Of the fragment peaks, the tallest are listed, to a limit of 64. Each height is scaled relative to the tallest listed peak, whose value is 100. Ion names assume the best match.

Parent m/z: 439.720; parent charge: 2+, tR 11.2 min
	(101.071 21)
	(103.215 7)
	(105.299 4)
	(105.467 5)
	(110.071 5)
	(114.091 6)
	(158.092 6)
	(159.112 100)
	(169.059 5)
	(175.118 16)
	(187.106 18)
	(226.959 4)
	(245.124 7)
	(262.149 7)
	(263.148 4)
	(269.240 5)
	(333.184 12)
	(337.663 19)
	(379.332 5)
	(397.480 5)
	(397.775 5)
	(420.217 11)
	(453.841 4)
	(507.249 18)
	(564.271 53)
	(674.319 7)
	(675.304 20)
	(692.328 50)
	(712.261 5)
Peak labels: y1 at 175.118 | y2 at 262.149 | y3 at 333.184 | y4 at 420.217 | y5 at 507.249 | y6 at 564.271 | y7 at 692.328 | b2 at 187.106 | y1-NH3 at 158.092 | y2-NH3 at 245.124 | y7-H2O at 674.319 | y7-NH3 at 675.304 | y7-H2O^2 at 337.663 | a2 at 159.112 | immonium Q at 101.071
Peptide call: SVQGSSASR (confident, 99%)
Formula: C33H59N13O15; Monoisotopic mass: 877.4254 Da; Neutral mass: 877.425 Da; Residues whose order the peaks leave open: S1-V2

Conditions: Sample from Bordetella bronchiseptica. Experimental condition: material: cells; medium: Stainer-Scholte medium. Protein digestion was performed with trypsin. MS instrument: Q Exactive.